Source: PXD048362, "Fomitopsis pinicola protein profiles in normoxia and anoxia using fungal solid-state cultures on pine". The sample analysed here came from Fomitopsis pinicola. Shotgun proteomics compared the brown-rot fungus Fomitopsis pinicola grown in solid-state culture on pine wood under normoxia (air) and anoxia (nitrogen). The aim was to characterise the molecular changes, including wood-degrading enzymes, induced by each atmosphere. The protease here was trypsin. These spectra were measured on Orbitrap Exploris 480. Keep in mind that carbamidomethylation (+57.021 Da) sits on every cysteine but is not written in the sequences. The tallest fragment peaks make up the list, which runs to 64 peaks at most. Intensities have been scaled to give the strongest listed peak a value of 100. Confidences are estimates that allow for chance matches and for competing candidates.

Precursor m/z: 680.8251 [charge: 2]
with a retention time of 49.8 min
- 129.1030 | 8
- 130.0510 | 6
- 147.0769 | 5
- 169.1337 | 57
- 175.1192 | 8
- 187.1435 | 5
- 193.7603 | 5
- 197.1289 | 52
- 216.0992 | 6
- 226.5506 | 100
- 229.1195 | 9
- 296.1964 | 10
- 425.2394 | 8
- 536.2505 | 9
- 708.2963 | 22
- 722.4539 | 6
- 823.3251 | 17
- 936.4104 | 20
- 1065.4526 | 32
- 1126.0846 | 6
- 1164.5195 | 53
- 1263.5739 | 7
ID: PVVELDGDEMTR
Confidence in the match: 99%
Next best: none found
Molecular formula: C56H93N15O22S | Calculated mass: 1359.6340 Da | Mass error: +1.2 ppm | Intensity explained: 66% | Bond coverage: 7 of 11 | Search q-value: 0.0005 | Specificity: one end was not made by the enzyme | Order not fixed by the main ion series: P1-V2, G7-D8, E9-T11
Peak annotations: 169.1337 -> a2; 175.1192 -> y1; 197.1289 -> b2; 229.1195 -> int. VE; 296.1964 -> b3; 425.2394 -> b4; 536.2505 -> y4; 708.2963 -> y6; 823.3251 -> y7; 936.4104 -> y8; 1065.4526 -> y9; 1164.5195 -> y10